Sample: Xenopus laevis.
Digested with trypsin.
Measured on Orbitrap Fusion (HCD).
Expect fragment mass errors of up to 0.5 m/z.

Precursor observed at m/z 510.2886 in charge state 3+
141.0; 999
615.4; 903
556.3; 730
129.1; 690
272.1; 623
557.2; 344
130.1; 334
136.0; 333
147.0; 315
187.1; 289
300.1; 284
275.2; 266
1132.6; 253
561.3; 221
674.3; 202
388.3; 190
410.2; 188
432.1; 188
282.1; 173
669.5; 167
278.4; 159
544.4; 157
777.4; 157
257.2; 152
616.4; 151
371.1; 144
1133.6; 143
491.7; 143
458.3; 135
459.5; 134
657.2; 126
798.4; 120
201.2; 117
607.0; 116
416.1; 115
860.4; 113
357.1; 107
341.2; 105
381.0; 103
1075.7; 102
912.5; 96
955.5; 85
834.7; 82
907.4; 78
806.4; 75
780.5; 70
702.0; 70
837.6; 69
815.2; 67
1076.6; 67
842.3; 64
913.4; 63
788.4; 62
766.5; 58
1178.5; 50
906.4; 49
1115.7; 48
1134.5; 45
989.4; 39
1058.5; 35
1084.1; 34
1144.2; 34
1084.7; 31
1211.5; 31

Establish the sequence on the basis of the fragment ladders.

Charge 3+ and m/z 510.2886 put the neutral mass of the precursor at 1527.844 Da.

The y ladder begins at 19.018 (water plus a proton) and is read from the C-terminus:
y1 147.0: +128.0 = K/Q
y2 275.2: +128.2 = K/Q
y3 388.3: +113.1 = L/I
y5 556.3: +168.0 = a gap, perhaps A + P
y6 669.5: +113.2 = L/I
y7 798.4: +128.9 = E
y8 912.5: +114.1 = N
y9 1075.7: +163.2 = Y
y10 1132.6: +56.9 = G
Taking the last y ion from MH+ leaves 396.3 = an open gap

For the b series, read from the N-terminus and start from a proton (1.007):
b2 300.1: +299.1 = a gap, perhaps L/I + W
b? 860.4: +560.3 = an open gap

b 300.1 plus y 1132.6 differs from the neutral mass plus two protons by 97.2 = P

So far the sequence reads [gap 299.1]PGYNEL[gap 168.0]L(K/Q)(K/Q), with masses in place of the unread parts. Read L as L or I.

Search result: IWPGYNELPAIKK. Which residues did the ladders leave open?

299.1 = IW (calculated 299.163)
168.0 = PA (calculated 168.090)
Peptide mass: 1527.845 Da (calculated).

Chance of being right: 0.99
Peak assignments:
y(1)-H2O	129.1
imm. Y	136.0
y(1)	147.0
y(2)-H2O	257.2
a(2)	272.1
y(2)	275.2
b(2)-H2O	282.1
b(2)	300.1
b(6)-H2O^2+	357.1
y(3)-NH3	371.1
y(3)	388.3
y(5)	556.3
y(5) isotope	557.2
y(11)^2+	615.4
y(6)	669.5
y(7)-H2O	780.5
y(7)	798.4
b(7)-H2O	842.3
b(7)	860.4
y(8)	912.5
y(8) isotope	913.4
y(9)-NH3	1058.5
y(9)	1075.7
y(9) isotope	1076.6
y(10)-NH3	1115.7
y(10)	1132.6
y(10) isotope	1133.6